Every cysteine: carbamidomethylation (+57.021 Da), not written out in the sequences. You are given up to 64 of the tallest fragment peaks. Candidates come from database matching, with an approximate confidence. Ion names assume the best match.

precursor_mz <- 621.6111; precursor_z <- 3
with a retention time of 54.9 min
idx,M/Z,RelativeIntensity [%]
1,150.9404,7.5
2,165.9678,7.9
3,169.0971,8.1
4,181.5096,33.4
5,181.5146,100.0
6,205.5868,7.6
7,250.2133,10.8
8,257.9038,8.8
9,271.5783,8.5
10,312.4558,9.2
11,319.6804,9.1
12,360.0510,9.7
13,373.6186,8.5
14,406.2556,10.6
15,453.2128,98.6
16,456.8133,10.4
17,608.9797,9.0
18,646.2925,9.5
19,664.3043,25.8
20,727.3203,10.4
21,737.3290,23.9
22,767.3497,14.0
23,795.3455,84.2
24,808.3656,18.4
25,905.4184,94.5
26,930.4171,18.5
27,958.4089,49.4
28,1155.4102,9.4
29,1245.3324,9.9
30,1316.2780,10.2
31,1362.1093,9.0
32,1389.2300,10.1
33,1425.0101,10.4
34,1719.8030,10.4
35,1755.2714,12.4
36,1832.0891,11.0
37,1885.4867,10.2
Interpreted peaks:
- 169.0971: internal PA
- 453.2128: y8(2+)
- 646.2925: b6-H2O
- 664.3043: b6
- 737.3290: y6
- 767.3497: a7
- 795.3455: b7
- 808.3656: y7
- 905.4184: y8
- 930.4171: a8
- 958.4089: b8
Proposed peptide: DRYGATMYPAADMWSK
Certainty: 90%
Molecular formula: C82H119N21O25S2
Precursor error: -0.7 ppm
Bond coverage: 5 of 15
Protein: Peptidase M14 domain-containing protein (CHLRE_07g335900v5, A0A2K3DK64)
Position in protein: 237-252

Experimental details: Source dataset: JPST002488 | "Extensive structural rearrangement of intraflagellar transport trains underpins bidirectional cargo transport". Sample source (organism): Chlamydomonas reinhardtii. Sample details: strain: CC-4422 (dhc1b-3, mt+); genotype: dhc1b-3 temperature-sensitive dynein-2 heavy chain mutant; material: cilia; treatment: 34 °C for 10 hours, in situ DSSO cross-linking; medium: Tris-acetate-phosphate (TAP); extract: DSSO cross-linked peptides, size exclusion chromatography fraction; fraction: SEC B12. Digestion protease: trypsin. The data come from Orbitrap Eclipse.